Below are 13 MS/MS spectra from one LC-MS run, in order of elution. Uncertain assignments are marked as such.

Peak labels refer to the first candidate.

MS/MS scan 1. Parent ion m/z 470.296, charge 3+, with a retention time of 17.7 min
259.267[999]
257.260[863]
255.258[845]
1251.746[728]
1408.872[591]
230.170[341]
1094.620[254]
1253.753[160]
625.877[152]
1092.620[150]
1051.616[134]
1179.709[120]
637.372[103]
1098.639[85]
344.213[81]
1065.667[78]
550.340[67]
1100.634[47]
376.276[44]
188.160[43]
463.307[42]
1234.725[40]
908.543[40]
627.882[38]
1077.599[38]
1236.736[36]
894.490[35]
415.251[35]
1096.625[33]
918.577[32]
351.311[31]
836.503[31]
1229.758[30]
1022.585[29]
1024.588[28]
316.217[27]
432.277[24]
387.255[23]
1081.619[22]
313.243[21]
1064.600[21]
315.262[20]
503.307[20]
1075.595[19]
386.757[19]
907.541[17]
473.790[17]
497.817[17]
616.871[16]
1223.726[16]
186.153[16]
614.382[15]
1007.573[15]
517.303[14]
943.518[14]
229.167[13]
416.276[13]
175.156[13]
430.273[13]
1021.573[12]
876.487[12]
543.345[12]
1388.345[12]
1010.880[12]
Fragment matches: 376.276 [y1] | 463.307 [y2] | 550.340 [y3] | 637.372 [y4] | 497.817 [y5++] | 1065.667 [y6] | 344.213 [b1] | 415.251 [b2] | 386.757 [b3++] | 430.273 [b4++] | 473.790 [b5++] | 517.303 [b6++] | 316.217 [a1] | 387.255 [a2] | 1408.872 [parent] | 230.170 [tag ion]
Shortlist:
- (tmt)-NAK(tmt)SSSK(tmt), fairly confident
Cleavages seen: 6 of 6
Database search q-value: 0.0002
Neutral mass: 1407.866 Da
Order not fixed by the main ion series: none

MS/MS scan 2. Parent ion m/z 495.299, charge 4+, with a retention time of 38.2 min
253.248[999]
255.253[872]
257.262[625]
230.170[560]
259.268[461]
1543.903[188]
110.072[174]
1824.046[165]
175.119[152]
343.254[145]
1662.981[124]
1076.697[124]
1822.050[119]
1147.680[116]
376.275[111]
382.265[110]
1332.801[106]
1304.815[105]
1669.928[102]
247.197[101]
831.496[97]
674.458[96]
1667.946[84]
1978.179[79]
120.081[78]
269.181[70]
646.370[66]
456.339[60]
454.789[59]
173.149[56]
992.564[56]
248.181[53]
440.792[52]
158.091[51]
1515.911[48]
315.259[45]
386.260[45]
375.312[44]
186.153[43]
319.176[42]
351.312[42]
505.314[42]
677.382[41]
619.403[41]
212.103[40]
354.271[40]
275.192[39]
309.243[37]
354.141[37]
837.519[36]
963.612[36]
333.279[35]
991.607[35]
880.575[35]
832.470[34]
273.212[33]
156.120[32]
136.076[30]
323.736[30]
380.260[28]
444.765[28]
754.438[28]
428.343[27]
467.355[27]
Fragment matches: 175.119 [y1] | 646.370 [y5] | 1147.680 [y8] | 831.496 [b3] | 444.765 [b4++] | 1332.801 [b6] | 1543.903 [b8] | 158.091 [y1-NH3] | 1304.815 [a6] | 1515.911 [a8] | 1978.179 [parent] | 120.081 [immonium F] | 230.170 [tag ion]
Shortlist:
- (tmt)-EK(tmt)DGSK(tmt)PNFLR, fairly confident
Cleavages seen: 5 of 10
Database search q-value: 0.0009
Neutral mass: 1977.167 Da
Order not fixed by the main ion series: E1-D3, S5-K6, P7-N8, F9-L10

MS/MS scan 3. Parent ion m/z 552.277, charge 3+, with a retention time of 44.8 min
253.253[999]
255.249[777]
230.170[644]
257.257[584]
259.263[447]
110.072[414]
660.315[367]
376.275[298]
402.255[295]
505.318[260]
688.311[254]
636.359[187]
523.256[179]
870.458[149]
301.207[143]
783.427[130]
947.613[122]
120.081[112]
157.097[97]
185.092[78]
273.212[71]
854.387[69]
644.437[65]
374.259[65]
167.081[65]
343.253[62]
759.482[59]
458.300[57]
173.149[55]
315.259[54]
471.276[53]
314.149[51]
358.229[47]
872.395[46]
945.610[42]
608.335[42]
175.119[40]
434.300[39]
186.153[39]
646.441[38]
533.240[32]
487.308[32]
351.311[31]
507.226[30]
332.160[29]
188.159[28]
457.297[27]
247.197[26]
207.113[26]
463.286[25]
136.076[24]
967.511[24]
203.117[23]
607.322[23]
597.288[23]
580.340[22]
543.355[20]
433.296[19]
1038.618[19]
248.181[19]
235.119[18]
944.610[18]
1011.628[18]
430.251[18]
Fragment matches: 376.275 [y1] | 505.318 [y2] | 636.359 [y3] | 783.427 [y4] | 870.458 [y5] | 967.511 [y6] | 301.207 [b1] | 402.255 [b2] | 688.311 [b4] | 872.395 [b6] | 487.308 [y2-H2O] | 533.240 [b3-H2O] | 854.387 [b6-H2O] | 273.212 [a1] | 374.259 [a2] | 523.256 [a3] | 660.315 [a4] | 314.149 [PSF-H2O internal] | 332.160 [PSF internal] | 110.072 [immonium H] | 120.081 [immonium F] | 230.170 [tag ion]
Shortlist:
- [+229.1629]-ATC[+45.9877]HPSFMEK[+229.1629], fairly confident
Neutral mass: 1653.809 Da

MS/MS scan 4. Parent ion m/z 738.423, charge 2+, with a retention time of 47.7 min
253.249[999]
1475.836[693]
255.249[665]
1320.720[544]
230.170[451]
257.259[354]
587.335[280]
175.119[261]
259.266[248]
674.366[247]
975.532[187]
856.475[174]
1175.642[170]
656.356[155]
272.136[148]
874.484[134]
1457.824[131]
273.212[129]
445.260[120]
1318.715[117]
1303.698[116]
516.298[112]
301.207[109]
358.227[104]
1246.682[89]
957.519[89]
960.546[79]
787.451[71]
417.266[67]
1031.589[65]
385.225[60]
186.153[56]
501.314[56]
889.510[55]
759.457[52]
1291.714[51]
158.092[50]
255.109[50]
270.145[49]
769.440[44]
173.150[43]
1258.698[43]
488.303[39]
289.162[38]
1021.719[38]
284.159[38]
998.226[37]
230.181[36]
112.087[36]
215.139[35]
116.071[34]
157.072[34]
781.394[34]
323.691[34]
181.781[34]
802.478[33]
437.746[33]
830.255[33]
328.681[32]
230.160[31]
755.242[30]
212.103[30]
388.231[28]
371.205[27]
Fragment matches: 175.119 [y1] | 289.162 [y2] | 388.231 [y3] | 501.314 [y4] | 802.478 [y7] | 889.510 [y8] | 960.546 [y9] | 1031.589 [y10] | 1175.642 [y12] | 301.207 [b1] | 358.227 [b2] | 445.260 [b3] | 516.298 [b4] | 587.335 [b5] | 674.366 [b6] | 787.451 [b7] | 874.484 [b8] | 975.532 [b9] | 158.092 [y1-NH3] | 272.136 [y2-NH3] | 371.205 [y3-NH3] | 656.356 [b6-H2O] | 769.440 [b7-H2O] | 856.475 [b8-H2O] | 957.519 [b9-H2O] | 273.212 [a1] | 417.266 [a3] | 488.303 [a4] | 759.457 [a7] | 1475.836 [parent] | 112.087 [immonium R-NH3] | 230.170 [tag ion]
Shortlist:
- (tmt)-AGSAASLSTLVNR, confident
Cleavages seen: 12 of 12
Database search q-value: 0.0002
Neutral mass: 1474.831 Da
Order not fixed by the main ion series: none

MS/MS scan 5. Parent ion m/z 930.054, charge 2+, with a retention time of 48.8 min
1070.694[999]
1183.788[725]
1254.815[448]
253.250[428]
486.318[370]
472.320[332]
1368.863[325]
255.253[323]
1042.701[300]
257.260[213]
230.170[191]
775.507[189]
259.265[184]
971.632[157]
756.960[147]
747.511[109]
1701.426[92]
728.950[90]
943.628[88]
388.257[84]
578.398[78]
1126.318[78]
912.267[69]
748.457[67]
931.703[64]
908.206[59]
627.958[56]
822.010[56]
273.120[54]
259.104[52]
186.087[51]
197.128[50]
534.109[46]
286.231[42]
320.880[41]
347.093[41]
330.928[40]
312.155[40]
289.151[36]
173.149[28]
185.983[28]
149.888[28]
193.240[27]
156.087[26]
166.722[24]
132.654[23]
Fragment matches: 775.507 [b3] | 971.632 [b5] | 1070.694 [b6] | 1183.788 [b7] | 1254.815 [b8] | 1368.863 [b9] | 756.960 [b11++] | 748.457 [b11-NH3++] | 747.511 [a3] | 943.628 [a5] | 1042.701 [a6] | 186.087 [AN internal] | 197.128 [PV internal] | 259.104 [NSG internal] | 273.120 [ANS internal] | 230.170 [tag ion]
Shortlist:
- (tmt)-TSK(tmt)PVVIANSGQLS, confident
Cleavages seen: 7 of 13
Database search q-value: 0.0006
Neutral mass: 1858.093 Da
Order not fixed by the main ion series: T1-K3, P4-V5, S10-G11, Q12-S14

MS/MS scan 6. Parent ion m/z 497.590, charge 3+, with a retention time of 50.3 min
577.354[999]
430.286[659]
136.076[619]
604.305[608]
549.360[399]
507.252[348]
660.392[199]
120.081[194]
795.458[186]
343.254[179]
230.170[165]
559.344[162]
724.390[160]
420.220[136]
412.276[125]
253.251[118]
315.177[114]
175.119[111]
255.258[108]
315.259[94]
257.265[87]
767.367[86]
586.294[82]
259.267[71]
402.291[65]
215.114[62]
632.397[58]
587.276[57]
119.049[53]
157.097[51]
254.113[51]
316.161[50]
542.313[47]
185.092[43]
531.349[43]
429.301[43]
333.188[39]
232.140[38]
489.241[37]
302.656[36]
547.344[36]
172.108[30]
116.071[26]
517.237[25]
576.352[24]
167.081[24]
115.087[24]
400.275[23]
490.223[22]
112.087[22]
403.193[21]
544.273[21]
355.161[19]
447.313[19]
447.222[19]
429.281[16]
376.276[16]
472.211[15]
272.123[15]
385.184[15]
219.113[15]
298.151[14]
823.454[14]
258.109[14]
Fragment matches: 175.119 [y1] | 232.140 [y2] | 333.188 [y3] | 420.220 [y4] | 507.252 [y5] | 604.305 [y6] | 302.656 [y6++] | 767.367 [y7] | 343.254 [b1] | 430.286 [b2] | 577.354 [b3] | 724.390 [b4] | 215.114 [y2-NH3] | 315.177 [y3-H2O] | 316.161 [y3-NH3] | 403.193 [y4-NH3] | 489.241 [y5-H2O] | 490.223 [y5-NH3] | 586.294 [y6-H2O] | 587.276 [y6-NH3] | 412.276 [b2-H2O] | 559.344 [b3-H2O] | 660.392 [b4-CH4SO] | 823.454 [b5-CH4SO] | 315.259 [a1] | 402.291 [a2] | 549.360 [a3] | 157.097 [PS-CO internal] | 167.081 [PS-H2O internal] | 185.092 [PS internal] | 254.113 [PSS-H2O internal] | 272.123 [PSS internal] | 112.087 [immonium R-NH3] | 120.081 [immonium F] | 136.076 [immonium Y] | 230.170 [tag ion]
Shortlist:
- (tmt)-LSFM(ox)YPSSTGR, confident
Cleavages seen: 10 of 10
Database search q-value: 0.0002
Neutral mass: 1489.748 Da
Order not fixed by the main ion series: none

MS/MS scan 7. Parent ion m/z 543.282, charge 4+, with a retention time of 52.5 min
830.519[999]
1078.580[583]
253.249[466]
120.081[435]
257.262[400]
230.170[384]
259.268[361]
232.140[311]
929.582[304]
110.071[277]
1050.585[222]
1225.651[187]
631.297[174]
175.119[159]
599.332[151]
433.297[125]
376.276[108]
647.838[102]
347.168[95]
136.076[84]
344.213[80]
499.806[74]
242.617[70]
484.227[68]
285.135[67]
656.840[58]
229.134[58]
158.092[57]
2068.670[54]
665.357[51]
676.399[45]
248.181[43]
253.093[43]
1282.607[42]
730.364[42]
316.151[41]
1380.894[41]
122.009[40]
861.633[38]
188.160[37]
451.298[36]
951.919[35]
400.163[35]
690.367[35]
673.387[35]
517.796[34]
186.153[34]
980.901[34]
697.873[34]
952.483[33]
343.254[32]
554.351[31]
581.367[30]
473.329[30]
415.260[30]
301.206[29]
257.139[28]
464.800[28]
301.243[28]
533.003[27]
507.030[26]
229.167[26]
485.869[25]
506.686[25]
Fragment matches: 175.119 [y1] | 232.140 [y2] | 347.168 [y3] | 484.227 [y4] | 242.617 [y4++] | 631.297 [y5] | 316.151 [y5++] | 730.364 [y6] | 830.519 [b4] | 929.582 [b5] | 1078.580 [b6] | 1225.651 [b7] | 656.840 [b8++] | 158.092 [y1-NH3] | 647.838 [b8-H2O++] | 1050.585 [a6] | 253.093 [HD internal] | 257.139 [FH-CO internal] | 285.135 [FH internal] | 400.163 [FHD internal] | 110.071 [immonium H] | 120.081 [immonium F] | 230.170 [tag ion]
Shortlist:
- [+229.1629]-K[+229.1629]AGDVC[+45.9877]FSQVFHDGR, fairly confident
Neutral mass: 2169.099 Da

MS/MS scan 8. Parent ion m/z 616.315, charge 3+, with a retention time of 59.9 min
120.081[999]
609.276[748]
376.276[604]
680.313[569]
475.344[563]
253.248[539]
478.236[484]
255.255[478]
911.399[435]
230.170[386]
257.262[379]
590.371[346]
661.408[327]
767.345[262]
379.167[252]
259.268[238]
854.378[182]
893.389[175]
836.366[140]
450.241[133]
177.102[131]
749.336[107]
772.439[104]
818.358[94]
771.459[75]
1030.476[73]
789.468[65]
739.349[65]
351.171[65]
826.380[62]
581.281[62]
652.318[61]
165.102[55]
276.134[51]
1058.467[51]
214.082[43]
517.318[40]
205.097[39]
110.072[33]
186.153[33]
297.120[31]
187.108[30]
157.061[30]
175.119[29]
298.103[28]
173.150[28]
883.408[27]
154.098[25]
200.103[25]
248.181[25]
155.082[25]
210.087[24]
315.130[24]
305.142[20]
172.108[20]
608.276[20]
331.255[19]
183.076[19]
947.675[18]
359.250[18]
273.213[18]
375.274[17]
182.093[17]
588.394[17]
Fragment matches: 376.276 [y1] | 475.344 [y2] | 590.371 [y3] | 661.408 [y4] | 789.468 [y5] | 379.167 [b1] | 478.236 [b2] | 609.276 [b3] | 680.313 [b4] | 767.345 [b5] | 854.378 [b6] | 911.399 [b7] | 1058.467 [b8] | 359.250 [y1-NH3] | 771.459 [y5-H2O] | 772.439 [y5-NH3] | 749.336 [b5-H2O] | 836.366 [b6-H2O] | 893.389 [b7-H2O] | 351.171 [a1] | 450.241 [a2] | 581.281 [a3] | 652.318 [a4] | 739.349 [a5] | 826.380 [a6] | 883.408 [a7] | 1030.476 [a8] | 172.108 [QA-CO internal] | 177.102 [GF-CO internal] | 200.103 [QA internal] | 205.097 [GF internal] | 276.134 [FQ internal] | 315.130 [QAD internal] | 120.081 [immonium F] | 230.170 [tag ion]
Shortlist:
- [+229.1629]-C[+45.9877]VMASSGFQADVK[+229.1629], fairly confident
Neutral mass: 1845.923 Da

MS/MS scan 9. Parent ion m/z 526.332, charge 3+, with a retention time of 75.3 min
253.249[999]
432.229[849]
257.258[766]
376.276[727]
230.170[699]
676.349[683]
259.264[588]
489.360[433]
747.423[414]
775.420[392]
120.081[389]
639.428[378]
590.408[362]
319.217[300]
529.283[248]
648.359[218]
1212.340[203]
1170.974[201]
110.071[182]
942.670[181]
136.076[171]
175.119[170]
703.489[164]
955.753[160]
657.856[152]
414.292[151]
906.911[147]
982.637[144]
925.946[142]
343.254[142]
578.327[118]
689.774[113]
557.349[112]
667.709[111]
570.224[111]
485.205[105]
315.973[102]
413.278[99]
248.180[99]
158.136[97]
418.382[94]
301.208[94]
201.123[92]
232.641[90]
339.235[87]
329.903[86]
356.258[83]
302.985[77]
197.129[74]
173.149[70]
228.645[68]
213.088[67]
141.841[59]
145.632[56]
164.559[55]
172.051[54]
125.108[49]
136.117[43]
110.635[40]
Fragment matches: 376.276 [y1] | 489.360 [y2] | 590.408 [y3] | 703.489 [y4] | 432.229 [b2] | 529.283 [b3] | 676.349 [b4] | 775.420 [b5] | 648.359 [a4] | 747.423 [a5] | 413.278 [VVLT internal] | 120.081 [immonium F] | 230.170 [tag ion]
Shortlist:
- (tmt)-SDPFVVLTLK(tmt), confident
Cleavages seen: 8 of 9
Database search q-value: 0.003
Neutral mass: 1575.974 Da
Order not fixed by the main ion series: S1-D2

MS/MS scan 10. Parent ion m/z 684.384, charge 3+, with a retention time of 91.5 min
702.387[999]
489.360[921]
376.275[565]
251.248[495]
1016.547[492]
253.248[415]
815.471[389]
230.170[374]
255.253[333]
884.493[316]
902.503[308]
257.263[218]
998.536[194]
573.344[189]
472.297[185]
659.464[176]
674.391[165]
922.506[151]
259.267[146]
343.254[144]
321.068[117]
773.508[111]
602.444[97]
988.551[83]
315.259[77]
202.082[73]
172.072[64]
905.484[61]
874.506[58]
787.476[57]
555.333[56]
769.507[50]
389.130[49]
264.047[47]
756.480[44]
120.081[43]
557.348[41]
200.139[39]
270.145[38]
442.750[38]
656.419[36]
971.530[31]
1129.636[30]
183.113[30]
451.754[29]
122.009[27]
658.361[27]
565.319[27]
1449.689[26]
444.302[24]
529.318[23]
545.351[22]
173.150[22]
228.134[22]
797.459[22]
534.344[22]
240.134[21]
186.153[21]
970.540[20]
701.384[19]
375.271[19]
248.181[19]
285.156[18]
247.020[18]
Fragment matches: 376.275 [y1] | 489.360 [y2] | 602.444 [y3] | 659.464 [y4] | 773.508 [y5] | 922.506 [y6] | 343.254 [b1] | 472.297 [b2] | 573.344 [b3] | 702.387 [b4] | 815.471 [b5] | 902.503 [b6] | 1016.547 [b7] | 1129.636 [b8] | 1449.689 [b11] | 756.480 [y5-NH3] | 905.484 [y6-NH3] | 555.333 [b3-H2O] | 797.459 [b5-H2O] | 884.493 [b6-H2O] | 998.536 [b7-H2O] | 315.259 [a1] | 444.302 [a2] | 545.351 [a3] | 674.391 [a4] | 787.476 [a5] | 874.506 [a6] | 988.551 [a7] | 172.072 [NG internal] | 200.139 [NI-CO internal] | 202.082 [SN internal] | 228.134 [NI internal] | 264.047 [C[+45.9877]N internal] | 285.156 [NGI internal] | 321.068 [C[+45.9877]NG internal] | 230.170 [tag ion]
Shortlist:
- [+229.1629]-IETELSNIC[+45.9877]NGILK[+229.1629], fairly confident
Neutral mass: 2050.130 Da

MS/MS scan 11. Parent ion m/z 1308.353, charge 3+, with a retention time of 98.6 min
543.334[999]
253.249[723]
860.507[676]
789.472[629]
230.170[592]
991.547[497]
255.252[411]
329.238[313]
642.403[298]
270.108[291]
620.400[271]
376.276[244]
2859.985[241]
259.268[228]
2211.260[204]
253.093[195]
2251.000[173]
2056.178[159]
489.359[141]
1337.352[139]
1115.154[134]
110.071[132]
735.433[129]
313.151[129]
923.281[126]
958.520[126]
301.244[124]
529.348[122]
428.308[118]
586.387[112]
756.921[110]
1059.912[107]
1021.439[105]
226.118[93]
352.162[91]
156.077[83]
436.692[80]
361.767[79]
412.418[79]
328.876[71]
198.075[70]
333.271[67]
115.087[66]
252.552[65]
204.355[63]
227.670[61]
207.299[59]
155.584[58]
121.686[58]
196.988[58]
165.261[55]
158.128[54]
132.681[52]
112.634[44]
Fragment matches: 376.276 [y1] | 489.359 [y2] | 620.400 [y3] | 735.433 [y4] | 329.238 [b1] | 428.308 [b2] | 543.334 [b3] | 642.403 [b4] | 789.472 [b5] | 860.507 [b6] | 991.547 [b7] | 301.244 [a1] | 226.118 [PQ internal] | 253.093 [DH internal] | 313.151 [PQS internal] | 352.162 [VDH internal] | 110.071 [immonium H] | 230.170 [tag ion]
Shortlist:
- (tmt)-VVDVFAMPQSGTGVSVEAVDHVFQTNMLDMLK(tmt), fairly confident
Cleavages seen: 11 of 31
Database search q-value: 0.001
Neutral mass: 3922.037 Da
Order not fixed by the main ion series: P8-L28

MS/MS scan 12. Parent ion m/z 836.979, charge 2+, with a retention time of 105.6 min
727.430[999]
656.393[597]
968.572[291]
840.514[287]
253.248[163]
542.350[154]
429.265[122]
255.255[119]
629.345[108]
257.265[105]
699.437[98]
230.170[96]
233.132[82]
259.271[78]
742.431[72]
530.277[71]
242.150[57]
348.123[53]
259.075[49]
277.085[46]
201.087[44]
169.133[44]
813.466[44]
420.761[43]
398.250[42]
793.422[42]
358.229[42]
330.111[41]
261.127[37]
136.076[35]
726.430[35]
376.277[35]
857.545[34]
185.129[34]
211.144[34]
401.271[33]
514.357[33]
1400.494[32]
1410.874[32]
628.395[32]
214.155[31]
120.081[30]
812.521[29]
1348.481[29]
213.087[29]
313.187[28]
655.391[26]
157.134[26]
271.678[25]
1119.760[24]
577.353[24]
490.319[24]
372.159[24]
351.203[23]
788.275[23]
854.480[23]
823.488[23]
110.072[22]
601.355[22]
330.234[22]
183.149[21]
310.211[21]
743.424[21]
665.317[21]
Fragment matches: 358.229 [b2] | 429.265 [b3] | 542.350 [b4] | 656.393 [b5] | 727.430 [b6] | 840.514 [b7] | 968.572 [b8] | 823.488 [b7-NH3] | 330.234 [a2] | 401.271 [a3] | 514.357 [a4] | 628.395 [a5] | 699.437 [a6] | 812.521 [a7] | 157.134 [AL-CO internal] | 185.129 [AL internal] | 201.087 [AE internal] | 214.155 [IQ-CO internal] | 233.132 [M(ox)L-CO internal] | 242.150 [IQ internal] | 259.075 [EM(ox)-H2O internal] | 261.127 [M(ox)L internal] | 277.085 [EM(ox) internal] | 313.187 [AIQ internal] | 330.111 [AEM(ox)-H2O internal] | 348.123 [AEM(ox) internal] | 230.170 [tag ion]
Shortlist:
- (tmt)-GAALNAIQIAEM(ox)LL, confident
Cleavages seen: 7 of 13
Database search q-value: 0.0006
Neutral mass: 1671.943 Da
Order not fixed by the main ion series: G1-A2, I9-L14

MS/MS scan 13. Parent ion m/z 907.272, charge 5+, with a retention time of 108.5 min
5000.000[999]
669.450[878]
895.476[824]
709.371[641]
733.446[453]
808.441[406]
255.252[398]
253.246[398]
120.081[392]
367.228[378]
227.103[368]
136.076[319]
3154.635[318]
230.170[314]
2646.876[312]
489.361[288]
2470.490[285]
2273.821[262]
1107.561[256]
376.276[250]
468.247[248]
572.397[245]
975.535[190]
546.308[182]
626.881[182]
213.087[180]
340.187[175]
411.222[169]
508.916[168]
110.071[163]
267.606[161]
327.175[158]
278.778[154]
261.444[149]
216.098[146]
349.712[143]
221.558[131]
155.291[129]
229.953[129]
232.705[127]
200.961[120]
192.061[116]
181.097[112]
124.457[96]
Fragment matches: 376.276 [y1] | 489.361 [y2] | 733.446 [y4] | 367.228 [y4++] | 546.308 [b4] | 709.371 [b5] | 808.441 [b6] | 895.476 [b7] | 1107.561 [b9] | 572.397 [y3-CH4SO] | 669.450 [y4-CH4SO] | 340.187 [PEL internal] | 468.247 [PELQ internal] | 120.081 [immonium F] | 136.076 [immonium Y] | 230.170 [tag ion]
Shortlist:
- (tmt)-AGTSYVSPDLVNVQSFFESVIVPELQSQDVNGYPM(ox)LK(tmt), tentative
Neutral mass: 4531.324 Da

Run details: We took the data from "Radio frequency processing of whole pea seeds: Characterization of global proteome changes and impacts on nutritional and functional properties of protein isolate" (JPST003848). The sample analysed here came from Lathyrus oleraceus subsp. oleraceus. The protease here was trypsin. What were the spectra measured on? Q Exactive.